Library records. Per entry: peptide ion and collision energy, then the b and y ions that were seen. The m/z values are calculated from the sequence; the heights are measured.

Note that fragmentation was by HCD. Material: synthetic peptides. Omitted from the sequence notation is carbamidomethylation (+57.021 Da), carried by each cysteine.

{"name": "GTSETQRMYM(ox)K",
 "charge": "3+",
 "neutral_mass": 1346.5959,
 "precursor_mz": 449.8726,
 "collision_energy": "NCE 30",
 "mz_array": [147.1128, 159.0764, 294.1482, 372.6802, 436.7095, 457.2115, 487.2333, 551.7546, 588.2520, 595.2706, 645.7945, 744.3531, 872.4117, 973.4594],
 "intensity_array": [0.110, 0.200, 0.060, 0.020, 0.060, 0.040, 0.320, 0.210, 0.030, 1.000, 0.010, 0.020, 0.020, 0.060],
 "annotation": ["y1", "b2", "y2", "y5++", "y6++", "y3", "y7++", "y8++", "y4", "y9++", "y10++", "y5", "y6", "y7"]}

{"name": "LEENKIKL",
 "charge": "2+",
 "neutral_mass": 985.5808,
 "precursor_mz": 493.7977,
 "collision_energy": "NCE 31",
 "mz_array": [132.1019, 243.1339, 260.1969, 428.2504, 437.2556, 614.3144, 615.4188, 727.3985, 744.4614, 855.4935, 873.5040],
 "intensity_array": [0.430, 0.740, 0.580, 0.260, 0.600, 0.630, 0.270, 0.430, 0.610, 0.200, 1.000],
 "annotation": ["y1", "b2", "y2", "b7++", "y7++", "b5", "y5", "b6", "y6", "b7", "y7"]}

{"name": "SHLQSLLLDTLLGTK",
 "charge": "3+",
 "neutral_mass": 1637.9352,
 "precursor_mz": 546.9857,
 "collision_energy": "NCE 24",
 "mz_array": [147.1128, 225.0982, 248.1605, 277.1401, 305.1819, 316.7025, 333.6821, 338.1823, 374.2160, 390.2242, 418.2660, 430.7580, 446.7662, 466.2408, 487.3000, 504.2797, 531.3501, 553.2729, 554.8035, 611.3455, 632.3978, 666.3569, 747.4247, 779.4410, 860.5088, 892.5251, 973.5928, 1007.5520, 1108.5997],
 "intensity_array": [0.030, 0.030, 0.030, 0.020, 0.170, 0.020, 0.120, 0.030, 0.020, 0.180, 0.170, 0.150, 0.050, 0.060, 0.060, 0.020, 0.120, 0.250, 0.090, 0.010, 0.310, 0.650, 1.000, 0.720, 0.660, 0.040, 0.200, 0.030, 0.020],
 "annotation": ["y1", "b2", "y2", "b5++", "y3", "y6++", "b6++", "b3", "y7++", "b7++", "y4", "y8++", "b8++", "b4", "y9++", "b9++", "y5", "b5", "b10++", "b11++", "y6", "b6", "y7", "b7", "y8", "b8", "y9", "b9", "b10"]}

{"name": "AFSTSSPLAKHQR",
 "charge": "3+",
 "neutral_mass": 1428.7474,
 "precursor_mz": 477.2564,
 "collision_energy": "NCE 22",
 "mz_array": [219.1128, 306.1448, 425.2563, 440.2365, 468.7723, 512.2883, 562.8122, 606.3282, 679.8624],
 "intensity_array": [0.140, 0.020, 0.020, 0.010, 0.030, 0.080, 0.130, 1.000, 0.030],
 "annotation": ["b2", "b3", "y7++", "y3", "y8++", "y9++", "y10++", "y11++", "y12++"]}

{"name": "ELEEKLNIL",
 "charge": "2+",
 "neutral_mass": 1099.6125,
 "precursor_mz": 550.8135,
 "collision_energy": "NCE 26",
 "mz_array": [132.1019, 243.1339, 245.1860, 428.7242, 485.2662, 600.4079, 729.4505, 856.4411, 858.4931, 969.5251],
 "intensity_array": [1.000, 0.281, 0.317, 0.110, 0.146, 0.159, 0.293, 0.549, 0.768, 0.476],
 "annotation": ["y1", "b2", "y2", "b7++", "b8++", "y5", "y6", "b7", "y7", "b8"]}

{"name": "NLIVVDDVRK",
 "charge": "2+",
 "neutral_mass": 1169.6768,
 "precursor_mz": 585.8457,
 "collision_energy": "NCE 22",
 "mz_array": [147.1128, 228.1343, 303.2139, 341.2183, 366.2060, 402.2823, 415.7402, 440.2867, 472.2822, 512.7929, 517.3093, 528.8242, 539.3552, 632.3362, 654.3821, 731.4046, 769.4091, 830.4730, 943.5571, 1024.5786],
 "intensity_array": [0.040, 0.710, 0.020, 0.890, 0.010, 0.150, 0.050, 0.290, 0.670, 0.020, 0.140, 0.100, 0.080, 0.260, 0.050, 0.520, 0.040, 1.000, 0.410, 0.030],
 "annotation": ["y1", "b2", "y2", "b3", "y6++", "y3", "y7++", "b4", "y8++", "b9++", "y4", "y9++", "b5", "y5", "b6", "y6", "b7", "y7", "y8", "b9"]}

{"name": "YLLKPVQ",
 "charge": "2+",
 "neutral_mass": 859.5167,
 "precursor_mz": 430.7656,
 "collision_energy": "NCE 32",
 "mz_array": [147.0764, 246.1448, 277.1547, 343.1976, 390.2387, 471.2926, 584.3766, 615.3865, 697.4607, 714.4549],
 "intensity_array": [0.390, 0.090, 0.160, 1.000, 0.020, 0.200, 0.340, 0.020, 0.110, 0.020],
 "annotation": ["y1", "y2", "b2", "y3", "b3", "y4", "y5", "b5", "y6", "b6"]}

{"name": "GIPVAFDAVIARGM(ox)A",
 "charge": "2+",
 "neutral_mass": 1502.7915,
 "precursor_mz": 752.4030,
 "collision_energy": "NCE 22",
 "mz_array": [171.1128, 268.1656, 294.1118, 367.2340, 438.2711, 450.2129, 521.2501, 585.3395, 634.3341, 667.3503, 700.3665, 707.8792, 733.4025, 771.4036, 804.4396, 870.4720, 919.4666, 983.5560, 1054.5931, 1066.5350, 1137.5721, 1210.6942, 1333.6932],
 "intensity_array": [0.010, 0.040, 0.030, 0.020, 0.050, 0.050, 0.060, 0.040, 0.080, 1.000, 0.030, 0.030, 0.040, 0.010, 0.030, 0.040, 0.060, 0.020, 0.020, 0.090, 0.060, 0.030, 0.020],
 "annotation": ["b2", "b3", "y3", "b4", "b5", "y4", "y5", "b6", "y6", "y13++", "b7", "b14++", "y7", "b8", "y8", "b9", "y9", "b10", "b11", "y10", "y11", "b12", "y13"]}